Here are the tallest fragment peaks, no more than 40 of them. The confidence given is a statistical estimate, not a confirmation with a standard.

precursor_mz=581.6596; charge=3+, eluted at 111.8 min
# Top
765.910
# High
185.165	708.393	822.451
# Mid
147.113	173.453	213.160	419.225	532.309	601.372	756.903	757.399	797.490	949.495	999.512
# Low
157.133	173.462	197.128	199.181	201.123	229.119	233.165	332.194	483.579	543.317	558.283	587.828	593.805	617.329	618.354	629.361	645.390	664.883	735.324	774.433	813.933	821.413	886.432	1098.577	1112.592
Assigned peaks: 147.113 -> y1 | 332.194 -> y3 | 419.225 -> y4 | 532.309 -> y5 | 645.390 -> y6 | 774.433 -> y7 | 629.361 -> y11 2+ | 664.883 -> y12 2+ | 708.393 -> y13 2+ | 765.910 -> y14 2+ | 822.451 -> y15 2+ | 213.160 -> b2 | 1098.577 -> b10 | 756.903 -> y14-H2O 2+ | 813.933 -> y15-NH3 2+ | 185.165 -> a2 | 201.123 -> internal IS | 229.119 -> internal LD
Likeliest peptide: VLDSAVRDLEIISGQK - 99%
Mods: none | Precursor error: -0.3 ppm | Explained intensity: 74% | Bond coverage: 11 of 15 | From protein: Large ribosomal subunit protein uL5 (rplE, A0A3E2V9M2) | Residues: 49-64 | Taxon: Enterocloster citroniae | Neutral mass: 1741.957 Da | Order not shown by the fragments: V6-L9, G14-Q15

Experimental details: Digestion of the proteins employed trypsin. The peptides were measured on Orbitrap Fusion.